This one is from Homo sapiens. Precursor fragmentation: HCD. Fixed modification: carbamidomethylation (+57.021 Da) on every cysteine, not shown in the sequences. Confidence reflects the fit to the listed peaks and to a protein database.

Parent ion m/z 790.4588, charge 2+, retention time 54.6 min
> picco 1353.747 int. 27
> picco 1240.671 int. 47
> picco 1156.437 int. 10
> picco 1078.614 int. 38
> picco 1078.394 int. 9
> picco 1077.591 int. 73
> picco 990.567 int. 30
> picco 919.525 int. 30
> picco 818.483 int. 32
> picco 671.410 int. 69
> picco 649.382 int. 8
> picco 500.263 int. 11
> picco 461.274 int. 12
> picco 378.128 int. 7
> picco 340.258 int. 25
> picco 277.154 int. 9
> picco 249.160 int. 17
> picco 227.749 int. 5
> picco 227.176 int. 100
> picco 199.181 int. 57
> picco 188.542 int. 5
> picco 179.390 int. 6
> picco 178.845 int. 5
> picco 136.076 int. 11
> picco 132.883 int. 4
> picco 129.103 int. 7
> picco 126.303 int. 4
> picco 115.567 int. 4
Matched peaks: y4 461.274 | y6 +PL 671.410 | y7 +F 818.483 | y8 +T 919.525 | y9 +A 990.567 | y10 +S 1077.591 | y11 +Y 1240.671 | y12 +L 1353.747 | b2 +IL 227.176 | b3 +L 340.258 | y1-H2O 129.103 | a2 199.181 | int LY-CO 249.160 | int LY 277.154 | immonium Y 136.076
Assignment: ILLYSATFPLSVQK
Reliability: 99%
Modified residues: none | Theoretical neutral mass: 1578.9021 Da | Explained intensity: 82% | Cleavages seen: 8 of 13